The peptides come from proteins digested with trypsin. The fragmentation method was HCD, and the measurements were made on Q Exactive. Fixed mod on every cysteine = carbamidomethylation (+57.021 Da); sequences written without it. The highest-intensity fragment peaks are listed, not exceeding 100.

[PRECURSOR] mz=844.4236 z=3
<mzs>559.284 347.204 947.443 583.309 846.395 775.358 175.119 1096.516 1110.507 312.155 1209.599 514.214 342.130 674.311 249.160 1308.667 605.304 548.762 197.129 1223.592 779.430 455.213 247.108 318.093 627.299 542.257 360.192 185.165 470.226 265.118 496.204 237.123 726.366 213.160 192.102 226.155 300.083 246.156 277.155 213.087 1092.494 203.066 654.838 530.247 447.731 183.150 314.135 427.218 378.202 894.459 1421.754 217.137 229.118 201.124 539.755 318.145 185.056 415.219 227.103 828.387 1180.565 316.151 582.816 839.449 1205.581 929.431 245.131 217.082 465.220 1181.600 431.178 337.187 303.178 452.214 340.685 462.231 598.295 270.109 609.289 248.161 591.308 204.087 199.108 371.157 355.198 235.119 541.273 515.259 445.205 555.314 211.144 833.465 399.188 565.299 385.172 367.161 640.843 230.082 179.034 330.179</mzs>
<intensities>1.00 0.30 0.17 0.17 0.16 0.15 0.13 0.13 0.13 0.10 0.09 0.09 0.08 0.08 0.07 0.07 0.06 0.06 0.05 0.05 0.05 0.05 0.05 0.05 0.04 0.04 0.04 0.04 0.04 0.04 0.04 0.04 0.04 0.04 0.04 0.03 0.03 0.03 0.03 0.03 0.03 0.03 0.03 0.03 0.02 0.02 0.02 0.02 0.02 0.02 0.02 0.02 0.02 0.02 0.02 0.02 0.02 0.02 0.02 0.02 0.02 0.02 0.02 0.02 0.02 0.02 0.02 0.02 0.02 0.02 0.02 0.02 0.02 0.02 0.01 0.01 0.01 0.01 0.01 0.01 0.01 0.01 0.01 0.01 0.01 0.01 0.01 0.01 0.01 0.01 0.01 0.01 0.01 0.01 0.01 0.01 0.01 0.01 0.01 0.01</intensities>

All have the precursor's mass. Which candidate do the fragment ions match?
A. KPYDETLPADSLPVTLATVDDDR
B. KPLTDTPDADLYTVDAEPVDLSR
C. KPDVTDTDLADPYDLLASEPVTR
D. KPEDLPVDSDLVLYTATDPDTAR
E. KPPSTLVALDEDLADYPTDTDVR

Chosen: D (KPEDLPVDSDLVLYTATDPDTAR).

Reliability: confident
Explained peaks: {"y1": 175.119, "internal LP-CO": 183.150, "internal DS-H2O": 185.056, "internal LV-CO": 185.165, "internal PV": 197.129, "internal DL-CO": 201.124, "internal DS": 203.066, "internal LP": 211.144, "internal DP": 213.087, "internal LV": 213.160, "internal TD": 217.082, "b2": 226.155, "b4-NH3^2": 227.103, "internal DL": 229.118, "internal YT-CO": 237.123, "y2": 246.156, "internal YT-H2O": 247.108, "internal LY-CO": 249.160, "internal YT": 265.118, "internal LY": 277.155, "internal DSD-H2O": 300.083, "internal PVD": 312.155, "internal TDP": 314.135, "internal SDL": 316.151, "internal DSD": 318.093, "y3-NH3": 330.179, "b3-H2O": 337.187, "b6^2": 340.685, "internal PED": 342.130, "y3": 347.204, "b3": 355.198, "internal LYT-H2O": 360.192, "internal LYT": 378.202, "internal ATDP": 385.172, "internal PVDS": 399.188, "internal SDLV": 415.219, "internal DSDL": 431.178, "y4-NH3": 445.205, "b8^2": 447.731, "b4-H2O": 452.214, "internal PEDL": 455.213, "y4": 462.231, "y9-H2O^2": 465.220, "b4": 470.226, "internal PVDSD": 514.214, "b10-H2O^2": 539.755, "y5-H2O": 541.273, "y5-NH3": 542.257, "b10^2": 548.762, "a5": 555.314, "y5": 559.284, "b5-H2O": 565.299, "b5": 583.309, "b11^2": 605.304, "internal PVDSDL": 627.299, "b12^2": 654.838, "y6": 674.311, "y7": 775.358, "b7": 779.430, "y8-H2O": 828.387, "y8": 846.395, "b8": 894.459, "y9-H2O": 929.431, "y9": 947.443, "y10-H2O": 1092.494, "b10": 1096.516, "y10": 1110.507, "a11": 1181.600, "y11-H2O": 1205.581, "b11": 1209.599, "y11": 1223.592, "b12": 1308.667, "b13": 1421.754}